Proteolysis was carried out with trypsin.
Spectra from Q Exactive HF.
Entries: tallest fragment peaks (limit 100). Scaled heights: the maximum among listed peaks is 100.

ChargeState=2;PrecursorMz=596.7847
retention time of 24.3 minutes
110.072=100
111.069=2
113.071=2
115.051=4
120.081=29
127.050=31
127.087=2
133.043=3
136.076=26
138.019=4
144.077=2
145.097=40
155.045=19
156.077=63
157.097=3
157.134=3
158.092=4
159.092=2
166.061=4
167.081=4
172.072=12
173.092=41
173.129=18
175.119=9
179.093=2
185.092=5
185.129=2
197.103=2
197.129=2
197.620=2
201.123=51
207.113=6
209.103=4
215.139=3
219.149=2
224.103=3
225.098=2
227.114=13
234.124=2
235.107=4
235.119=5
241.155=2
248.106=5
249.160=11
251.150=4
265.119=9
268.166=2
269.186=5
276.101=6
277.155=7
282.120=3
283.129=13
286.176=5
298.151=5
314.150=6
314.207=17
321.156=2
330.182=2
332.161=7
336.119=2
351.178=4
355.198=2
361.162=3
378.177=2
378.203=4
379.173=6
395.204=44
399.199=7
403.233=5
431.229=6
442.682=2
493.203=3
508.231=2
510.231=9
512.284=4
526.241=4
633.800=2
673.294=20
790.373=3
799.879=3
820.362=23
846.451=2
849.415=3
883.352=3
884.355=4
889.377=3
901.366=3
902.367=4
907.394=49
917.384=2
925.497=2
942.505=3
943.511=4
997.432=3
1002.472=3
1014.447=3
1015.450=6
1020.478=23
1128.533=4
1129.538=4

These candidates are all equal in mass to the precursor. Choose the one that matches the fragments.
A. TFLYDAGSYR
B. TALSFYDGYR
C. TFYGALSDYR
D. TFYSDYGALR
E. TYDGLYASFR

B. The counts of b and y ions that match are 1 for A, 9 for B, 1 for C, 1 for D and 2 for E.

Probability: 99%
Fragment matches: y1 at 175.119, y3 at 395.204, y4 at 510.231, y5 at 673.294, y6 at 820.362, y7 at 907.394, y8 at 1020.478, b2 at 173.092, b3 at 286.176, y1-NH3 at 158.092, y2-NH3 at 321.156, y3-NH3 at 378.177, y4-NH3 at 493.203, y7-H2O at 889.377, y8-H2O at 1002.472, b3-H2O at 268.166, b4-H2O at 355.198, a2 at 145.097, internal-YDG at 336.119, F immonium at 120.081, Y immonium at 136.076